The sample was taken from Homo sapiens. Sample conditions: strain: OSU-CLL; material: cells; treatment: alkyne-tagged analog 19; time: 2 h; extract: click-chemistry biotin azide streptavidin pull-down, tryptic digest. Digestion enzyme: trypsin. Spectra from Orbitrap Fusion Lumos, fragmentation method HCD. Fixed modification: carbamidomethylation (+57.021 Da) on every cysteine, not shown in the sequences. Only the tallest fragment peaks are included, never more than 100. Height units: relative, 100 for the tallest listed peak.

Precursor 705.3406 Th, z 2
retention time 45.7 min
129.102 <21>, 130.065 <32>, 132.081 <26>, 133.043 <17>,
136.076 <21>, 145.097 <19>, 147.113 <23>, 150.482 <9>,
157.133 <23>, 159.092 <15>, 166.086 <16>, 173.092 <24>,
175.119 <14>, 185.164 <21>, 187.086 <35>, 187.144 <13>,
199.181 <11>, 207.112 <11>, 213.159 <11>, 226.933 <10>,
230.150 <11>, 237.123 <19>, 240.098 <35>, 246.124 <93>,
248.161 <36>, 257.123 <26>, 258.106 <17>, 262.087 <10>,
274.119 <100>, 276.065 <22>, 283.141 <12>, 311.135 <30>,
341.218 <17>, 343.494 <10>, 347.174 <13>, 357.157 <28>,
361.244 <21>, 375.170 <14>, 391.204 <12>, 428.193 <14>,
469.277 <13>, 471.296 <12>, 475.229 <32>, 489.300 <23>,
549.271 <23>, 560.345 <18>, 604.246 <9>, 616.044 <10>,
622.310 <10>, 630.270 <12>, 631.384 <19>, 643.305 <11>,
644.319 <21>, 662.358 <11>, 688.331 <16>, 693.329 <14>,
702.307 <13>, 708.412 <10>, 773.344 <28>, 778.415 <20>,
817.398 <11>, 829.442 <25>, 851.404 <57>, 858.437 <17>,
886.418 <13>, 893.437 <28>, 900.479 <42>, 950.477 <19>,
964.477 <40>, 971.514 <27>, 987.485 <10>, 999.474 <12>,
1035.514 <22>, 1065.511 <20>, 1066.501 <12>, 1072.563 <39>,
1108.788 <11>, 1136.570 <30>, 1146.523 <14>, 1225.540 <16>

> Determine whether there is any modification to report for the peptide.
Yes. Modification list: oxidation on M7.

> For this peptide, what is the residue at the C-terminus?
Lysine, written K.

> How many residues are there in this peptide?
Residues: 13.

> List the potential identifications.
SWTAADM(+15.99)AAQITK [confident]

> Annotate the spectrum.
274.119 b2 | 246.124 a2 | 900.479 y9-CH4SO | 964.477 y9 | 1072.563 y11-CH4SO | 248.161 y2 | 1136.570 y11 | 893.437 y8 | 357.157 b3-H2O | 971.514 y10-CH4SO | 829.442 y8-CH4SO | 147.113 y1 | 489.300 y4 | 1035.514 y10 | 361.244 y3 | 129.102 y1-H2O | 778.415 y7 | 631.384 y6 | 560.345 y5 | 258.106 int. AAD | 159.092 imm(W) | 375.170 b3 | 428.193 b4-H2O | 347.174 a3 | 471.296 y4-H2O | 230.150 y2-H2O